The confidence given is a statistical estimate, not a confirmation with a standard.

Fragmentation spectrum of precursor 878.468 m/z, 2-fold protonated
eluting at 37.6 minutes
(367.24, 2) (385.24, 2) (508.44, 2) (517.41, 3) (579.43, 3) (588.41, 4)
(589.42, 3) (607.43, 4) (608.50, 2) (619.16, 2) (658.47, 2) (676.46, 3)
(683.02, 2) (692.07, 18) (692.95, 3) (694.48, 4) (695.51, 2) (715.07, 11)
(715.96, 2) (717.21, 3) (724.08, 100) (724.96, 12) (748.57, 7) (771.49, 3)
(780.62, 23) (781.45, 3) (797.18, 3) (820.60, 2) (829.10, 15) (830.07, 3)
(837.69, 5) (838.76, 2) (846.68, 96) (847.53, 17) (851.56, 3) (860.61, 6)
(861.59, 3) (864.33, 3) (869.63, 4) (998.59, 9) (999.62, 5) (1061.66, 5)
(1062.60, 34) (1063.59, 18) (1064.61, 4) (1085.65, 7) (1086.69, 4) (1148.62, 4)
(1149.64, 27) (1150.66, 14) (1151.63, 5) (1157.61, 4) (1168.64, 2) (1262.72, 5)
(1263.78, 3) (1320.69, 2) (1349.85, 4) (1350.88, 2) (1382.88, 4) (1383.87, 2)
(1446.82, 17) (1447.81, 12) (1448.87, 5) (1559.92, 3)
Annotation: {"517.41": "y5", "579.43": "a6", "588.41": "y6", "607.43": "b6", "608.50": "b6 isotope", "676.46": "b7-H2O", "694.48": "b7", "695.51": "b7 isotope", "715.07": "y14-H2O 2+", "724.08": "y14 2+", "780.62": "y15 2+", "829.10": "y16 2+", "869.63": "prec-H2O 2+", "1062.60": "y10", "1063.59": "y10 isotope", "1149.64": "y11", "1168.64": "b11", "1262.72": "y12", "1263.78": "y12 isotope", "1349.85": "y13", "1350.88": "y13 isotope", "1446.82": "y14", "1447.81": "y14 isotope", "1559.92": "y15"}
Likeliest peptide: VPLPSLSPTM[+15.9949]Q[+0.9840]AGTIAR
Certainty: 99%
Chemical formula: C76H130N20O25S | Cleavages seen: 9 of 16 | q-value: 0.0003

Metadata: The sample material stems from Homo sapiens. For digestion, trypsin was used. The fragment scans are low resolution (about ±0.5 m/z).